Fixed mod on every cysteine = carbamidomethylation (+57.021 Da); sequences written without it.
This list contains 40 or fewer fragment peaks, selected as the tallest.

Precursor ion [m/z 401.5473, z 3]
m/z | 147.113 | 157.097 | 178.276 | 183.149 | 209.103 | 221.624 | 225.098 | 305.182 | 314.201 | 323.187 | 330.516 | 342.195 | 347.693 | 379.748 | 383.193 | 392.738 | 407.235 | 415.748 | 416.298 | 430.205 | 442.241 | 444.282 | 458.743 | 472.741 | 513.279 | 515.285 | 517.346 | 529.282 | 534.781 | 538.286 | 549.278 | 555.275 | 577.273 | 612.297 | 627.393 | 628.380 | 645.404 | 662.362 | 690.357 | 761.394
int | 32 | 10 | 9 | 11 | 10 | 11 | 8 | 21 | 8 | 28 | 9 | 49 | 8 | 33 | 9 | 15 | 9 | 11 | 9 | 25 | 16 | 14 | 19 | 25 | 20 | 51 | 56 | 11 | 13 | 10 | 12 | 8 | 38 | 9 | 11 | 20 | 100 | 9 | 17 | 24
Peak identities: {"147.113": "y1", "221.624": "y4++", "305.182": "y3", "430.205": "b3", "442.241": "y4", "513.279": "y5", "549.278": "a4", "577.273": "b4", "662.362": "a5", "690.357": "b5", "761.394": "b6"}
Rank 1: (+43.01)-TREFLAHSAK - tentative, 55%
Measured neutral mass: 1201.620 Da

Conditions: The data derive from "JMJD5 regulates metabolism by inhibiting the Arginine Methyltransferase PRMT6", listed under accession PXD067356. Organisms in this study: Homo sapiens and Mus musculus. Experimental condition: genotype: JMJD5 catalytically dead mutant. The peptides come from proteins digested with trypsin. Data were collected with HCD fragmentation on Orbitrap Fusion Lumos.